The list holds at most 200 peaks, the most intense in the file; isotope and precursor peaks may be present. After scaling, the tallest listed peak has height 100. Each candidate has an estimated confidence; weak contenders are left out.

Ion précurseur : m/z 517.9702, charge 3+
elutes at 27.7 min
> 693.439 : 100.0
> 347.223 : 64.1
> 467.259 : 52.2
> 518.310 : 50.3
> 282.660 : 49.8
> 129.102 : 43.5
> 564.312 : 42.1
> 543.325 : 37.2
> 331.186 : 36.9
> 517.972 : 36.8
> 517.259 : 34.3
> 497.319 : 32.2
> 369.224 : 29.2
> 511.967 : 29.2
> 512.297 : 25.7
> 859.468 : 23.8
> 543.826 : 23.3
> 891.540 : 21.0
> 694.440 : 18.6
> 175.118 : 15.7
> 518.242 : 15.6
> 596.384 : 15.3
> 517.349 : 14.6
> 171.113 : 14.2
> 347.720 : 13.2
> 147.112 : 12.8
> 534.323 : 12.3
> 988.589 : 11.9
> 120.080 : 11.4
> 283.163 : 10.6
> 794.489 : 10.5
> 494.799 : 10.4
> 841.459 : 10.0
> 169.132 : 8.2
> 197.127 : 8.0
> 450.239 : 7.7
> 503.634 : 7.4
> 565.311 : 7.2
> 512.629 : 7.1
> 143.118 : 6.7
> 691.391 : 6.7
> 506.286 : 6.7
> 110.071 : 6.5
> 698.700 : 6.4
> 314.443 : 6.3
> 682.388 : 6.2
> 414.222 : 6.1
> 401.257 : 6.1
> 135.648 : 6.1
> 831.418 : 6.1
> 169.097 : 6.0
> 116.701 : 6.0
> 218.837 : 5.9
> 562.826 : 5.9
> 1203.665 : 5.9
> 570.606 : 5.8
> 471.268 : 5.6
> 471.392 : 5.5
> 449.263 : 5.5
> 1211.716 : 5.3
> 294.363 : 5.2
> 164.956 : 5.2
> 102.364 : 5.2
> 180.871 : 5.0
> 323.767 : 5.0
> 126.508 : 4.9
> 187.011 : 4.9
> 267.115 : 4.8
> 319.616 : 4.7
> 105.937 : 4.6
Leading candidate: [Acetyl]-KGPAAPPPTPVKPPR [very strong]
Modified residues: acetylation on the N-terminus
Chemical formula: C72H118N20O18
Calculated monoisotopic mass: 1550.8933 Da
Error: -2.9 ppm
Backbone bonds with an ion: 10 of 14
Source protein: Caveolae-associated protein 3 (CAVIN3, Q969G5)
Location: 197-211
Taxon: Homo sapiens
Order not fixed by the main ion series: G2-A5
Fragment matches:
- a1, 143.118
- int. PA, 169.097
- int. PV-CO, 169.132
- b1, 171.113
- y1, 175.118
- int. PV, 197.127
- b6²⁺, 282.660
- b6²⁺ 13C, 283.163
- b7²⁺, 331.186
- y6²⁺, 347.223
- y3, 369.224
- b5, 467.259
- y9²⁺, 494.799
- y4, 497.319
- prec-H2O³⁺, 511.967
- prec-H2O³⁺ 13C, 512.297
- prec-H2O³⁺ 13C2, 512.629
- prec³⁺, 517.972
- prec³⁺ 13C, 518.310
- y10-H2O²⁺, 534.323
- y10²⁺, 543.325
- y10²⁺ 13C, 543.826
- b6, 564.312
- b6 13C, 565.311
- y5, 596.384
- y14-H2O²⁺, 682.388
- y6, 693.439
- y6 13C, 694.440
- y7, 794.489
- b9-H2O, 841.459
- b9, 859.468
- y8, 891.540
- y9, 988.589

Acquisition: Derived from Homo sapiens. Digestion protease: trypsin. Note that fragmentation was by HCD.